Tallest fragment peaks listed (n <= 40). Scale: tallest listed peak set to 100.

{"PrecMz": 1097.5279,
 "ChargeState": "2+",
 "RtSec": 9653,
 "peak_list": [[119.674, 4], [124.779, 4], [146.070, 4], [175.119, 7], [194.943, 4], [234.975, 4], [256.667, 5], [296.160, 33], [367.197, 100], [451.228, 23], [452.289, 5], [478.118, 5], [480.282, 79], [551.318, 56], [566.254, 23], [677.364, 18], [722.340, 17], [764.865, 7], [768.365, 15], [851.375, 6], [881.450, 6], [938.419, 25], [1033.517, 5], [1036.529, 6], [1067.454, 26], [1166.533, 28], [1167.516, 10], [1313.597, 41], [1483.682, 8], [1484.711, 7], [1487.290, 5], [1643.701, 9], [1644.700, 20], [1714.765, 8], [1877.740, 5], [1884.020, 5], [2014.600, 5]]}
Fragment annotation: 175.119 is y1, 451.228 is y3, 566.254 is y4, 722.340 is y6, 851.375 is y7, 938.419 is y8, 1067.454 is y9, 1166.533 is y10, 1313.597 is y11, 1483.682 is y13, 1643.701 is y14, 1714.765 is y15, 296.160 is b3, 367.197 is b4, 480.282 is b5, 551.318 is b6, 768.365 is b8, 881.450 is b9
Hits:
* (-17.03)-QLAALAC(+57.02)GLFVESEGVDFER: confident
PTMs: cyclisation to pyroglutamate on the N-terminus and carbamidomethylation on C7; Elemental formula: C97H148N24O32S; Calculated mass: 2193.0412 Da; Mass error: +0.0 ppm; Bond coverage: 15 of 19; Order not shown by the fragments: Q1-A3, G15-V16, F18-E19

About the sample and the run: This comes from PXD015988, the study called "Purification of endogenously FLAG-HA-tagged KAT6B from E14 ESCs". Organism: Mus musculus. The sample: strain: E14 embryonic stem cells; material: nuclear extract; genotype: endogenous N-terminal FLAG-HA-tagged Kat6b; treatment: FLAG affinity purification, bait KAT6B; extract: anti-FLAG pull-down eluate, in-gel trypsin digest. Protein cleavage by trypsin. The mass spectrometer used was Orbitrap Fusion Lumos, with HCD as the fragmentation method.